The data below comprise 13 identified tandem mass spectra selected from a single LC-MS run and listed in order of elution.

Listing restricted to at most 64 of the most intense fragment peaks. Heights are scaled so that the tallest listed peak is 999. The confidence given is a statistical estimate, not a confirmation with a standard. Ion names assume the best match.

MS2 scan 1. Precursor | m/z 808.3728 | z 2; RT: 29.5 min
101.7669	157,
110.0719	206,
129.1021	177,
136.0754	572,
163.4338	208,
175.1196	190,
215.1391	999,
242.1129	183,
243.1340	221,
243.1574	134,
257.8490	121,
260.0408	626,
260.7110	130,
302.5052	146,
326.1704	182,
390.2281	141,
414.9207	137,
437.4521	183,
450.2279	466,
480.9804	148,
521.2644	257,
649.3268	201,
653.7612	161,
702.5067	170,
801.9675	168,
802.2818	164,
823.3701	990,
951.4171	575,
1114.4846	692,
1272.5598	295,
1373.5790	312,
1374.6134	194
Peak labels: 175.1196 [y1], 450.2279 [y4], 521.2644 [y5], 649.3268 [y6], 823.3701 [y7], 951.4171 [y8], 1114.4846 [y9], 1272.5598 [y11], 243.1340 [b2], 326.1704 [b3-H2O], 215.1391 [a2], 136.0754 [immonium Y]
Peptide matches:
1) EITGTYQC[+71.0371]QATSSR, 0.90
Measured neutral mass: 1614.731 Da

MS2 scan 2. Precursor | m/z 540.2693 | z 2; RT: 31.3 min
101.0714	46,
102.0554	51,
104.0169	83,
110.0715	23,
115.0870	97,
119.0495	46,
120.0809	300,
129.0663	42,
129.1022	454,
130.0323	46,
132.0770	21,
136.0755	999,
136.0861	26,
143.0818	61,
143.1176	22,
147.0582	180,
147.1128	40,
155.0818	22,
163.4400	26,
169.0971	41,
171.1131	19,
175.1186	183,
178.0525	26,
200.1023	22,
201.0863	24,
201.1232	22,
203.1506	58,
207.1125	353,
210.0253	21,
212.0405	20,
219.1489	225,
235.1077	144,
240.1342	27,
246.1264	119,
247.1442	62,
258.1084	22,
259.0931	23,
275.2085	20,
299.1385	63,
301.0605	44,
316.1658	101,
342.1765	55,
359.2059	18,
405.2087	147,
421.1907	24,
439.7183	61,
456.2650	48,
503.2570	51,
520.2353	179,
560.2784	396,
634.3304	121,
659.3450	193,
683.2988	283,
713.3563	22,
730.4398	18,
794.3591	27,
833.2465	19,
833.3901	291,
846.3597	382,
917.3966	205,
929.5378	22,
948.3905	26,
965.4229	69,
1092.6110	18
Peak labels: 175.1186 [y1], 359.2059 [y3], 503.2570 [y5], 560.2784 [y6], 659.3450 [y7], 833.3901 [y8], 247.1442 [b2], 421.1907 [b3], 342.1765 [y3-NH3], 219.1489 [a2], 120.0809 [immonium F]
Peptide matches:
1) FVC[+71.0371]VGGSPSR, 0.90
Measured neutral mass: 1078.524 Da

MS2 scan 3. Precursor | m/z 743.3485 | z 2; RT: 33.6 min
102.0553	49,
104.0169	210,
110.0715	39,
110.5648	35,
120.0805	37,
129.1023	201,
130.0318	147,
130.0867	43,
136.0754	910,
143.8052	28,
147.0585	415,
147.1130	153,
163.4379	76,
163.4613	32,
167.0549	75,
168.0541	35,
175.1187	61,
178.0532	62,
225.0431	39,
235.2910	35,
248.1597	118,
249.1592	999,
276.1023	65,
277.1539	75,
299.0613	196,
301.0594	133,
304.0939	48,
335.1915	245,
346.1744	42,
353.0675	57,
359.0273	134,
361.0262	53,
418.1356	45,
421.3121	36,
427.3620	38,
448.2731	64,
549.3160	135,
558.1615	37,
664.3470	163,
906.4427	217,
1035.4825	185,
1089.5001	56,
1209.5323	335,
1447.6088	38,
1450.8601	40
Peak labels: 147.1130 [y1], 248.1597 [y2], 335.1915 [y3], 448.2731 [y4], 549.3160 [y5], 664.3470 [y6], 906.4427 [y8], 1035.4825 [y9], 1209.5323 [y10], 277.1539 [b2], 129.1023 [y1-H2O], 130.0867 [y1-NH3], 249.1592 [a2], 304.0939 [int(C[+71.0371]E)], 418.1356 [int(C[+71.0371]EN)], 102.0553 [immonium E], 136.0754 [immonium Y]
Peptide matches:
1) YIC[+71.0371]ENQDTISTK, 0.90
Measured neutral mass: 1484.682 Da

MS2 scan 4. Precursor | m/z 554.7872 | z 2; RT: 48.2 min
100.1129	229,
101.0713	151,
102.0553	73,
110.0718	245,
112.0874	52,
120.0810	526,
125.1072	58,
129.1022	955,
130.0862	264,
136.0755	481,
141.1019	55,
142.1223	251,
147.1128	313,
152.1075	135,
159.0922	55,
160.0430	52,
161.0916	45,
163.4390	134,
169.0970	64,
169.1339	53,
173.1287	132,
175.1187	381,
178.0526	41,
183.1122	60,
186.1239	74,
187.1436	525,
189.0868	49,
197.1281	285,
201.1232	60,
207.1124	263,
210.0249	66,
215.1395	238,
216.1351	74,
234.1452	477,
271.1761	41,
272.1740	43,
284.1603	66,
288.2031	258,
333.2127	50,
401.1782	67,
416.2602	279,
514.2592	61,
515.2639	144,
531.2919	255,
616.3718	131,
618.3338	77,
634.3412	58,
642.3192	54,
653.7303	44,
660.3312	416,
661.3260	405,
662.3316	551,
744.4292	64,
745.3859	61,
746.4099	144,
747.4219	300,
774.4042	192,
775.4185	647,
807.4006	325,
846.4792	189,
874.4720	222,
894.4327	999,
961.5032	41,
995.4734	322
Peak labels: 175.1187 [y1], 288.2031 [y2], 416.2602 [y3], 531.2919 [y4], 660.3312 [y5], 807.4006 [y6], 894.4327 [y7], 995.4734 [y8], 215.1395 [b2], 271.1761 [y2-NH3], 514.2592 [y4-NH3], 642.3192 [y5-H2O], 197.1281 [b2-H2O], 284.1603 [b3-H2O], 187.1436 [a2], 101.0713 [immonium Q], 102.0553 [immonium E], 112.0874 [immonium R-NH3], 120.0810 [immonium F]
Peptide matches:
1) LTSFEDQLR, 0.99
Calculated mass: 1107.5560 Da
Precursor error: +3.4 ppm
Explained intensity: 40%
Measured neutral mass: 1107.560 Da
Residues whose order the peaks leave open: none

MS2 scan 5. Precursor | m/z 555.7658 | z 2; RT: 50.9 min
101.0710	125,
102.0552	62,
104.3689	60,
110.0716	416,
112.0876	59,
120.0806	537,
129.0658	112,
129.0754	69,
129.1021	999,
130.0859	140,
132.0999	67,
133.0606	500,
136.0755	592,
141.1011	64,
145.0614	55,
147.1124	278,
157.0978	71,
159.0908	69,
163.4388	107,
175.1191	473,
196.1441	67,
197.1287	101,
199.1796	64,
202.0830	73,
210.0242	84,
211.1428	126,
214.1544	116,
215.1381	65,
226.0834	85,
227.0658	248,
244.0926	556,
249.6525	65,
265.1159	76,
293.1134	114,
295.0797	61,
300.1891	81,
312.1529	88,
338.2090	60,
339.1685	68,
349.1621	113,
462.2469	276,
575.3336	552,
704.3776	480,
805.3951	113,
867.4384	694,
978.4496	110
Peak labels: 175.1191 [y1], 349.1621 [y2], 462.2469 [y3], 575.3336 [y4], 704.3776 [y5], 867.4384 [y6], 244.0926 [b2], 226.0834 [b2-H2O], 227.0658 [b2-NH3], 265.1159 [int(YE-CO)], 293.1134 [int(YE)], 101.0710 [immonium Q], 102.0552 [immonium E], 112.0876 [immonium R-NH3], 136.0755 [immonium Y]
Peptide matches:
1) DQYELLC[+71.0371]R, 0.90
Measured neutral mass: 1109.517 Da

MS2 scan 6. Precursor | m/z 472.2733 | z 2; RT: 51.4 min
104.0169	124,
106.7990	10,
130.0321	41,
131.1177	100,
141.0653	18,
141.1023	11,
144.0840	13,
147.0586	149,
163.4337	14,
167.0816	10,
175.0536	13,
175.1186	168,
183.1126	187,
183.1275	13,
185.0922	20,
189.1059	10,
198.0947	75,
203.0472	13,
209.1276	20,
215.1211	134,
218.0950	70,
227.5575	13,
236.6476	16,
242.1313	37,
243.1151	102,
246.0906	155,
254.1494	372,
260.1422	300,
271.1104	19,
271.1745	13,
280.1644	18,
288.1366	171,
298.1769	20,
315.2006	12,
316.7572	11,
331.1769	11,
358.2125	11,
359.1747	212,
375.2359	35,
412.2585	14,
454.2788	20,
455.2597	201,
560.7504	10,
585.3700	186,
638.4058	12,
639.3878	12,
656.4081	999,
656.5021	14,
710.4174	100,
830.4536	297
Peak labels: 175.1186 [y1], 375.2359 [y3], 236.6476 [y4++], 585.3700 [y5], 656.4081 [y6], 830.4536 [y7], 288.1366 [b2], 359.1747 [b3], 271.1745 [y2-NH3], 358.2125 [y3-NH3], 454.2788 [y4-H2O], 455.2597 [y4-NH3], 639.3878 [y6-NH3], 260.1422 [a2], 331.1769 [a3], 167.0816 [int(PS-H2O)], 185.0922 [int(PS)], 218.0950 [int(C[+71.0371]A-CO)], 246.0906 [int(C[+71.0371]A)], 280.1644 [int(IPS-H2O)], 298.1769 [int(IPS)]
Peptide matches:
1) LC[+71.0371]AIPSLR, 0.90
Measured neutral mass: 942.532 Da

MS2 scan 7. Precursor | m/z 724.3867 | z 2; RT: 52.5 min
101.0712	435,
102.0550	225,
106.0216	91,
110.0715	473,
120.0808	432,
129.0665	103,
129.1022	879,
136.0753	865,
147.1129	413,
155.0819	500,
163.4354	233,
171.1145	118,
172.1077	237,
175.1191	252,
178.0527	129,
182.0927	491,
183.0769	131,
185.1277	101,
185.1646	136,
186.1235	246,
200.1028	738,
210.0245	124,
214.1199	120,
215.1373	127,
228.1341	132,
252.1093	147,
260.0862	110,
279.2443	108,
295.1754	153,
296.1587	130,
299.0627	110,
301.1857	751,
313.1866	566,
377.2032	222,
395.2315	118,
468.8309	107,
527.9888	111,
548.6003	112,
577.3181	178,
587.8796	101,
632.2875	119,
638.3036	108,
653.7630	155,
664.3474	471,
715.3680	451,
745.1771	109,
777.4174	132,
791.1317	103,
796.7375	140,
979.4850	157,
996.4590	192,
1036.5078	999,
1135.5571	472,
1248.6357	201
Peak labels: 147.1129 [y1], 377.2032 [y3], 577.3181 [y5], 664.3474 [y6], 979.4850 [y9], 1036.5078 [y10], 200.1028 [b2], 313.1866 [b3], 129.1022 [y1-H2O], 182.0927 [b2-H2O], 183.0769 [b2-NH3], 295.1754 [b3-H2O], 296.1587 [b3-NH3], 395.2315 [b4-NH3], 101.0712 [a1], 172.1077 [a2], 185.1277 [int(AI)], 215.1373 [int(IT)], 260.0862 [int(GSD)], 102.0550 [immonium E]
Peptide matches:
1) QAIVGSDISSITEK, 0.99
Calculated mass: 1446.7566 Da
Precursor error: +1.6 ppm
Explained intensity: 47%
Measured neutral mass: 1446.759 Da
Residues whose order the peaks leave open: Q1-A2, S6-I8, S10-I11, T12-E13

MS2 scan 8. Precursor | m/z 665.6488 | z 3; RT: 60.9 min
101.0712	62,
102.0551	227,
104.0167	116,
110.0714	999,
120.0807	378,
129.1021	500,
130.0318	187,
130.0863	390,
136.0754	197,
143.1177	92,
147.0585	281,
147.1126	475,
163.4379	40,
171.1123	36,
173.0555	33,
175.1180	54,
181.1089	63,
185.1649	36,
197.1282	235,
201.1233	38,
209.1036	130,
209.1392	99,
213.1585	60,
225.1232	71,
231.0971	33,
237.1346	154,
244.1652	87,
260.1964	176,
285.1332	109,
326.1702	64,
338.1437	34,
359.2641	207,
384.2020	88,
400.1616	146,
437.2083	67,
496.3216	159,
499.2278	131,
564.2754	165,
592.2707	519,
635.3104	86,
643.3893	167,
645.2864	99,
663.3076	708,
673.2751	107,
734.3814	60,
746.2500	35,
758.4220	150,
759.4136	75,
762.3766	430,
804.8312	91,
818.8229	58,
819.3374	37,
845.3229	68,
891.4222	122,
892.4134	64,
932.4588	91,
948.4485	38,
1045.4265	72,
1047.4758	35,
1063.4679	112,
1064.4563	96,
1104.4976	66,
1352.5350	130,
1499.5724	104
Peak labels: 147.1126 [y1], 260.1964 [y2], 359.2641 [y3], 496.3216 [y4], 643.3893 [y5], 758.4220 [y6], 932.4588 [y7], 1047.4758 [y8], 1104.4976 [y9], 225.1232 [b2], 326.1702 [b3], 592.2707 [b5], 663.3076 [b6], 762.3766 [b7], 891.4222 [b8], 948.4485 [b9], 1063.4679 [b10], 1352.5350 [b12], 129.1021 [y1-H2O], 130.0863 [y1-NH3], 437.2083 [b4-H2O], 197.1282 [a2], 564.2754 [a5], 635.3104 [a6], 734.3814 [a7], 143.1177 [int(AV-CO)], 171.1123 [int(AV)], 173.0555 [int(GD)], 181.1089 [int(HA-CO)], 185.1649 [int(VL-CO)], 209.1036 [int(HA)], 209.1392 [int(HV-CO)], 213.1585 [int(VL)], 231.0971 [int(TE)], 237.1346 [int(HV)], 285.1332 [int(FH)], 338.1437 [int(EHA)], 384.2020 [int(FHV)], 400.1616 [int(DFH)], 499.2278 [int(DFHV)], 101.0712 [immonium Q], 102.0551 [immonium E], 110.0714 [immonium H], 120.0807 [immonium F]
Peptide matches:
1) [-17.0265]-QLTEHAVEGDC[+71.0371]DFHVLK, 0.90
Measured neutral mass: 1993.925 Da

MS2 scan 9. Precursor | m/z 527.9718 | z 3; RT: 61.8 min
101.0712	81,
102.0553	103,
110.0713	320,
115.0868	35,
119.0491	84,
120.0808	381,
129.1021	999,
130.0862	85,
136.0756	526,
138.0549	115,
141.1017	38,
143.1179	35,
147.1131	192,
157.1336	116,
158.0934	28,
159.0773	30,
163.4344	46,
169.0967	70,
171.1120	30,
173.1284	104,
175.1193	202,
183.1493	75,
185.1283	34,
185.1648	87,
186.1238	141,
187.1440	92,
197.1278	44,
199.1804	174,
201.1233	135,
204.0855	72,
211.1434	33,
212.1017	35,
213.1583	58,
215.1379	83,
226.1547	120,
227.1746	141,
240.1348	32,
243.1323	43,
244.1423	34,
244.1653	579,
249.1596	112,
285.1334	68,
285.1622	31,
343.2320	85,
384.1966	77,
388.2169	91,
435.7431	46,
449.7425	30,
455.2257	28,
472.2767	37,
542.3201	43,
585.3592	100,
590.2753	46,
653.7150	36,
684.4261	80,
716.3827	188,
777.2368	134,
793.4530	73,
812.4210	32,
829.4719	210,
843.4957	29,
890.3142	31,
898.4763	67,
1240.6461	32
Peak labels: 147.1131 [y1], 244.1653 [y2], 343.2320 [y3], 472.2767 [y4], 585.3592 [y5], 684.4261 [y6], 186.1238 [b2], 285.1622 [b5++], 898.4763 [b8], 449.7425 [b8++], 129.1021 [y1-H2O], 130.0862 [y1-NH3], 226.1547 [y2-H2O], 169.0967 [b2-NH3], 384.1966 [b7-H2O++], 102.0553 [immonium E], 110.0713 [immonium H], 120.0808 [immonium F]
Peptide matches:
1) GKVFHESLVLEVPK, 0.99
Calculated mass: 1580.8926 Da
Precursor error: +0.6 ppm
Explained intensity: 48%
Measured neutral mass: 1580.894 Da
Residues whose order the peaks leave open: G1-K2, V3-H5, E6-L8

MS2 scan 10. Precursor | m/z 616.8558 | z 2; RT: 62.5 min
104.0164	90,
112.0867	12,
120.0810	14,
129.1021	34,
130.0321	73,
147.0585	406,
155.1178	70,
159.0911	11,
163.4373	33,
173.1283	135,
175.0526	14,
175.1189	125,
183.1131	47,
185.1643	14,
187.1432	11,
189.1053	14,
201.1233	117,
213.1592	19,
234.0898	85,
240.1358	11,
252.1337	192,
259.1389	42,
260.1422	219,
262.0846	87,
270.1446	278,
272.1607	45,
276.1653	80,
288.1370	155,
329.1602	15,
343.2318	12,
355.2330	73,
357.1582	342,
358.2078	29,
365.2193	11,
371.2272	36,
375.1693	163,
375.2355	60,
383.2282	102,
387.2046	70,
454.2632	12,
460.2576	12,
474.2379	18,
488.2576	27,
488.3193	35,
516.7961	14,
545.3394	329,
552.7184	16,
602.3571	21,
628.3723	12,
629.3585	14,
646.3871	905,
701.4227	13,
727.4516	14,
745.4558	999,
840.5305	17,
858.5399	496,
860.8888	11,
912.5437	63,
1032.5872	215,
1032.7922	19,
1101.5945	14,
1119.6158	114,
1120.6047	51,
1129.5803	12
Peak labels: 175.1189 [y1], 276.1653 [y2], 375.2355 [y3], 488.3193 [y4], 545.3394 [y5], 646.3871 [y6], 745.4558 [y7], 858.5399 [y8], 1032.5872 [y9], 516.7961 [y9++], 1119.6158 [y10], 201.1233 [b2], 375.1693 [b3], 488.2576 [b4], 259.1389 [y2-NH3], 358.2078 [y3-NH3], 628.3723 [y6-H2O], 629.3585 [y6-NH3], 727.4516 [y7-H2O], 840.5305 [y8-H2O], 183.1131 [b2-H2O], 357.1582 [b3-H2O], 173.1283 [a2], 460.2576 [a4], 185.1643 [int(LV-CO)], 213.1592 [int(LV)], 234.0898 [int(SC[+71.0371]-CO)], 260.1422 [int(C[+71.0371]L-CO)], 262.0846 [int(SC[+71.0371])], 272.1607 [int(TGL)], 288.1370 [int(C[+71.0371]L)], 371.2272 [int(LVTG)], 387.2046 [int(C[+71.0371]LV)], 474.2379 [int(SC[+71.0371]LV)], 112.0867 [immonium R-NH3]
Peptide matches:
1) LSC[+71.0371]LVTGLVTR, 0.90
Measured neutral mass: 1231.697 Da

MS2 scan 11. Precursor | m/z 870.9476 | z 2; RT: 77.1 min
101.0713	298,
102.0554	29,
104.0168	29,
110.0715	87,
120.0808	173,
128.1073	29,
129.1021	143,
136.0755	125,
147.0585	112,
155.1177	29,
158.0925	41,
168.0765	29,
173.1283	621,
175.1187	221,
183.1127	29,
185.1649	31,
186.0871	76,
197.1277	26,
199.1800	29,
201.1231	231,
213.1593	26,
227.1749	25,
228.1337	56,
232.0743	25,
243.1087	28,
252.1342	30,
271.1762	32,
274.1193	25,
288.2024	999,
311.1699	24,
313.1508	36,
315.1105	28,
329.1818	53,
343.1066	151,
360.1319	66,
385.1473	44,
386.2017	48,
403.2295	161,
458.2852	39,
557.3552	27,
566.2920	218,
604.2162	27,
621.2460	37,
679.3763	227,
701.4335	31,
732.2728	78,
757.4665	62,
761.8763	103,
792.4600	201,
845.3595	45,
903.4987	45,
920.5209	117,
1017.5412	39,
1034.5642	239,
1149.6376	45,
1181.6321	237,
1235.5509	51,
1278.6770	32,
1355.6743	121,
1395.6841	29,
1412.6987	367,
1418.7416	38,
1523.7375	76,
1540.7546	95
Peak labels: 175.1187 [y1], 288.2024 [y2], 403.2295 [y3], 566.2920 [y4], 679.3763 [y5], 792.4600 [y6], 920.5209 [y7], 1034.5642 [y8], 1181.6321 [y9], 1355.6743 [y10], 1412.6987 [y11], 1540.7546 [y12], 201.1231 [b2], 329.1818 [b3], 386.2017 [b4], 158.0925 [y1-NH3], 271.1762 [y2-NH3], 903.4987 [y7-NH3], 1017.5412 [y8-NH3], 1523.7375 [y12-NH3], 761.8763 [y12-H2O++], 183.1127 [b2-H2O], 311.1699 [b3-H2O], 173.1283 [a2], 186.0871 [int(QG)], 199.1800 [int(LL-CO)], 227.1749 [int(LL)], 228.1337 [int(VQ)], 232.0743 [int(GC[+71.0371])], 243.1087 [int(NQ)], 360.1319 [int(QGC[+71.0371])], 101.0713 [immonium Q], 120.0808 [immonium F], 136.0755 [immonium Y]
Peptide matches:
1) TVQGC[+71.0371]FNQLLYDIR, 0.90
Measured neutral mass: 1739.881 Da

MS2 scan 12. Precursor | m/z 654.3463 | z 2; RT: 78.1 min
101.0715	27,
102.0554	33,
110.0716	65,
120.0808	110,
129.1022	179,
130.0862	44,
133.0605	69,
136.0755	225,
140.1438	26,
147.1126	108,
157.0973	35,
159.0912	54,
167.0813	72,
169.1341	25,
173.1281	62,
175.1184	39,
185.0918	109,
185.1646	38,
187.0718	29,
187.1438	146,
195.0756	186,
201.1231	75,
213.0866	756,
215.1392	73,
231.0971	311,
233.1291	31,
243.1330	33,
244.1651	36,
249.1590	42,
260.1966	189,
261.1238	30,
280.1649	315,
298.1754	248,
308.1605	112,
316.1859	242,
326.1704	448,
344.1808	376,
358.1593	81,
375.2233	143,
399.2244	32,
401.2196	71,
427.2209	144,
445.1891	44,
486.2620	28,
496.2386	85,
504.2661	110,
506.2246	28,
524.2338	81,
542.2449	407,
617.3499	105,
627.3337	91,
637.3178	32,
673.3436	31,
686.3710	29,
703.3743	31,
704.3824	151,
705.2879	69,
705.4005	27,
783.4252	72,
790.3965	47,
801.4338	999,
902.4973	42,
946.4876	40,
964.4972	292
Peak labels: 147.1126 [y1], 260.1966 [y2], 375.2233 [y3], 504.2661 [y4], 617.3499 [y5], 704.3824 [y6], 801.4338 [y7], 401.2196 [y7++], 964.4972 [y8], 231.0971 [b2], 344.1808 [b3], 129.1022 [y1-H2O], 130.0862 [y1-NH3], 686.3710 [y6-H2O], 783.4252 [y7-H2O], 946.4876 [y8-H2O], 213.0866 [b2-H2O], 326.1704 [b3-H2O], 102.0554 [a1], 316.1859 [a3], 157.0973 [int(PS-CO)], 167.0813 [int(PS-H2O)], 173.1281 [int(SL-CO)], 185.0918 [int(PS)], 187.1438 [int(TL-CO)], 201.1231 [int(SL)], 215.1392 [int(TL)], 233.1291 [int(YP-CO)], 243.1330 [int(LE)], 261.1238 [int(YP)], 280.1649 [int(PSL-H2O)], 298.1754 [int(PSL)], 358.1593 [int(LED)], 427.2209 [int(PSLE)], 445.1891 [int(SLED)], 542.2449 [int(PSLED)], 136.0755 [immonium Y]
Peptide matches:
1) [Acetyl]-STLYPSLEDLK, 0.90
Calculated mass: 1306.6656 Da
Precursor error: +9.5 ppm
Explained intensity: 82%
Measured neutral mass: 1306.678 Da
Residues whose order the peaks leave open: S1-T2

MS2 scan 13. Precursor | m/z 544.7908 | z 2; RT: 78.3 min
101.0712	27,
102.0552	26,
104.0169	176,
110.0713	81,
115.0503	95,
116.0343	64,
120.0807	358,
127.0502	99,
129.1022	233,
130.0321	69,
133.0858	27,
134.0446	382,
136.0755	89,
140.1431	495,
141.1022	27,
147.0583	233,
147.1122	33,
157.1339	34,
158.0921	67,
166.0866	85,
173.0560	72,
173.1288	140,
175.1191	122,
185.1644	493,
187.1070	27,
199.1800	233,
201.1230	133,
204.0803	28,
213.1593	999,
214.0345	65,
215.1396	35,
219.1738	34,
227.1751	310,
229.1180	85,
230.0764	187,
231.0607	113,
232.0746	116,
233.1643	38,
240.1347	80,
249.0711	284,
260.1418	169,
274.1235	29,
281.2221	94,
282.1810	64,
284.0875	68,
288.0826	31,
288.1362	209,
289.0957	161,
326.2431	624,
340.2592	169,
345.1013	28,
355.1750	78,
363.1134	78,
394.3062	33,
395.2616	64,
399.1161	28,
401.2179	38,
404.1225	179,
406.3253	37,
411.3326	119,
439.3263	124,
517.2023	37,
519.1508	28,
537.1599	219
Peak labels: 134.0446 [y1], 249.0711 [y2], 363.1134 [y4], 537.1599 [y5], 213.1593 [b2], 326.2431 [b3], 439.3263 [b4], 116.0343 [y1-H2O], 231.0607 [y2-H2O], 288.0826 [y3-H2O], 345.1013 [y4-H2O], 519.1508 [y5-H2O], 185.1644 [a2], 411.3326 [a4], 230.0764 [int(GGD)], 289.0957 [int(C[+71.0371]GG)], 340.2592 [int(LLI)], 401.2179 [int(ILC[+71.0371])], 404.1225 [int(C[+71.0371]GGD)]
Peptide matches:
1) VLLILC[+71.0371]GGDD, 0.90
Measured neutral mass: 1087.567 Da

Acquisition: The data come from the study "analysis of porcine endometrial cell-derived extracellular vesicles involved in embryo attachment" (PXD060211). The analysed material came from Sus scrofa domesticus. Digested with trypsin. Instrument of acquisition: Q Exactive.